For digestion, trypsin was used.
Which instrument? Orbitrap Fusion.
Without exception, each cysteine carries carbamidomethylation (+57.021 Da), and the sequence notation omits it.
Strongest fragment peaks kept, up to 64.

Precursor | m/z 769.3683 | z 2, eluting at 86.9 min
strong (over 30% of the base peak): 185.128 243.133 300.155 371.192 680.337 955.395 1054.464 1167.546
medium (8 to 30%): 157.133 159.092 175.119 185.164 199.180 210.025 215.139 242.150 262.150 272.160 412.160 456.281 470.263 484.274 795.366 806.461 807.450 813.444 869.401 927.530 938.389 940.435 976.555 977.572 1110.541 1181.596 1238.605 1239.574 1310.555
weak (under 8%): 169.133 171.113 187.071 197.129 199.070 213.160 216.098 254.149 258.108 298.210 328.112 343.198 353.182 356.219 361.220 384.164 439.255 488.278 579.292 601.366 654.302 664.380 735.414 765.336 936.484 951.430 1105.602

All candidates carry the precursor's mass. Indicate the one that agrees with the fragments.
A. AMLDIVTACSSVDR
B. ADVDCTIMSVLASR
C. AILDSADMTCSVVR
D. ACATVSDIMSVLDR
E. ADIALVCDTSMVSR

E
Matched b and y ions by option: 1 for A, 3 for B, 3 for C, 1 for D and 13 for E.

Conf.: 0.99
Annotated peaks:
* 157.133 = int. IA-CO
* 175.119 = y1
* 185.128 = int. IA
* 185.164 = int. LV-CO
* 187.071 = b2
* 213.160 = int. LV
* 262.150 = y2
* 272.160 = a3
* 298.210 = int. IAL
* 300.155 = b3
* 343.198 = a4
* 353.182 = b4-H2O
* 361.220 = y3
* 371.192 = b4
* 456.281 = a5
* 484.274 = b5
* 579.292 = y5
* 680.337 = y6
* 795.366 = y7
* 955.395 = y8
* 1054.464 = y9
* 1167.546 = y10